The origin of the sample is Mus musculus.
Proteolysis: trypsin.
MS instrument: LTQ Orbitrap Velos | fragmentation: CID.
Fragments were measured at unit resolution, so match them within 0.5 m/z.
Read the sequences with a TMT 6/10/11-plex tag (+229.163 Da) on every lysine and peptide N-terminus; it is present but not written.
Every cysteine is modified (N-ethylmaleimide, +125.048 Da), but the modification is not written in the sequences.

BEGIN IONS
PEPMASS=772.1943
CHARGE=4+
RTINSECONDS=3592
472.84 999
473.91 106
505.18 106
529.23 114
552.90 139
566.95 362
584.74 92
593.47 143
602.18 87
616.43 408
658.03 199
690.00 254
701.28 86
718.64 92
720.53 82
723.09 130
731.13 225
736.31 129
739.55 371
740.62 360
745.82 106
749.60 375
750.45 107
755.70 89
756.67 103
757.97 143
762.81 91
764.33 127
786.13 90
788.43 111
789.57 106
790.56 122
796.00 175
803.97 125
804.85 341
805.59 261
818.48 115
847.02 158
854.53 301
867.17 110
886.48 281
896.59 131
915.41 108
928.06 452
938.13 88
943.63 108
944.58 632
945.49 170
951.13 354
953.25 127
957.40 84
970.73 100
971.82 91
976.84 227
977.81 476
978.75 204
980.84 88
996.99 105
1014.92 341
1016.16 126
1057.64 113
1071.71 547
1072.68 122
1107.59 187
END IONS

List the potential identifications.
1) KLEDGMVFTEYEQIPNKK (confidence 99%)

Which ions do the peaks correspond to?
m/z 1057.64: y5
m/z 739.55: y8^2
m/z 803.97: y9^2
m/z 854.53: y10^2
m/z 928.06: y11^2
m/z 977.81: y12^2
m/z 566.95: b6^2
m/z 616.43: b7^2
m/z 804.85: b10^2
m/z 886.48: b11^2
m/z 951.13: b12^2
m/z 1014.92: b13^2
m/z 472.84: b4^2 or y4^2
m/z 944.58: y4 or b4
m/z 1071.71: y14^2 or b14^2

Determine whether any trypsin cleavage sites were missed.
Cleavage was missed after K1 and K17, for a total of 2.

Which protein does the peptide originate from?
Tyrosine-protein phosphatase non-receptor type 14 (Ptpn14, Q62130), residues 905 to 922.